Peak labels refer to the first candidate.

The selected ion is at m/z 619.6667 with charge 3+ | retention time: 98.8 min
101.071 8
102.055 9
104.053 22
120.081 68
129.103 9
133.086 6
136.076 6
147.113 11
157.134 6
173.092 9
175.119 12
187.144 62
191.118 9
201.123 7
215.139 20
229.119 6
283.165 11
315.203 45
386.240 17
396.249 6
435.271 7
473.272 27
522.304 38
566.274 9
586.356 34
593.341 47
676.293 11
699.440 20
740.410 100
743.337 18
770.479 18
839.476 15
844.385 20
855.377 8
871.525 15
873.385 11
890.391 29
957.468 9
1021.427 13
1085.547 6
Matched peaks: {"147.113": "y1+ +K", "315.203": "y3+ +PA", "386.240": "y4+ +A", "473.272": "y5+ +S", "586.356": "y6+ +L", "699.440": "y7+ +I", "770.479": "y8+ +A", "871.525": "y9+ +T", "215.139": "b2+ +TL", "873.385": "b8+", "129.103": "y1-H2O+", "201.123": "y2-NH3+", "855.377": "b8-H2O+", "187.144": "a2+", "102.055": "imm. E"}
What it could be:
* TLDN[Deamidated]LADELTAILSAPAK (99%)
Modified residues: deamidation on N4
Molecular formula: C81H137N19O30
Precursor error: +0.2 ppm
Share of listed intensity explained: 39%
Backbone bonds with an ion: 10 of 17
Order not fixed by the main ion series: T1-L2, D3-E8, P16-A17

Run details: In terms of species, the sample is from Homo sapiens. Recorded for this sample: material: saliva; clinical group: healthy; fraction: 1. Protease used: trypsin. The method of fragmentation was HCD.